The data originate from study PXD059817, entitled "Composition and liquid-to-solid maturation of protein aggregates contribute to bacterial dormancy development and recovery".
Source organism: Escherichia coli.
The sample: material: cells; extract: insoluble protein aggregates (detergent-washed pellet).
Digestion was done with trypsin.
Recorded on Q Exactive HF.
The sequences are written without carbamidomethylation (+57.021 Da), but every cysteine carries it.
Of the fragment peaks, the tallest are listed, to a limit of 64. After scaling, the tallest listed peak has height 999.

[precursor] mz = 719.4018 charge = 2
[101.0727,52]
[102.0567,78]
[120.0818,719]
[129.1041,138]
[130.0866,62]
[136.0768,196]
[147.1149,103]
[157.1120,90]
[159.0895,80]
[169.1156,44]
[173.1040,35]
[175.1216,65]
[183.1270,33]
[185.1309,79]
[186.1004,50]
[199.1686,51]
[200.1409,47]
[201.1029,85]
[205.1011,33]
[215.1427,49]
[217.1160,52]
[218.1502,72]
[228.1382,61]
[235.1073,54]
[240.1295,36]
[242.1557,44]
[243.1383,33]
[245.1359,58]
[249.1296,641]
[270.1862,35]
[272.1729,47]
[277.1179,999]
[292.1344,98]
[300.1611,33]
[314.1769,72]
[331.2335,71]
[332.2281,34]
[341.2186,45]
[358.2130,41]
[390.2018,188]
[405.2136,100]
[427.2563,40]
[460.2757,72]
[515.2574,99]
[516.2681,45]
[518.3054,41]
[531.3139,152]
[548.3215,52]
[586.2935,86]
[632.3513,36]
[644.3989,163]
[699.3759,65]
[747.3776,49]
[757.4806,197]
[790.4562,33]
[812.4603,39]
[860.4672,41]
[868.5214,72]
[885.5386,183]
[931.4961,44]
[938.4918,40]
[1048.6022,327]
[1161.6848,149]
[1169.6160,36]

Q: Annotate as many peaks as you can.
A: y1 +K 147.11 | y2 +A 218.15 | y3 +L 331.23 | y4 +E 460.28 | y5 +A 531.31 | y6 +I 644.40 | y7 +L 757.48 | y8 +Q 885.54 | y9 +Y 1048.60 | y10 +I 1161.68 | b2 +FE 277.12 | b3 +I 390.20 | y1-NH3 130.09 | y2-H2O 200.14 | internal IYQ 405.21 | internal LIAE 427.26 | F immonium 120.08 | Y immonium 136.08

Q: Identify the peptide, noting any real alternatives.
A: FEIYQLIAELAK
Match probability: 0.99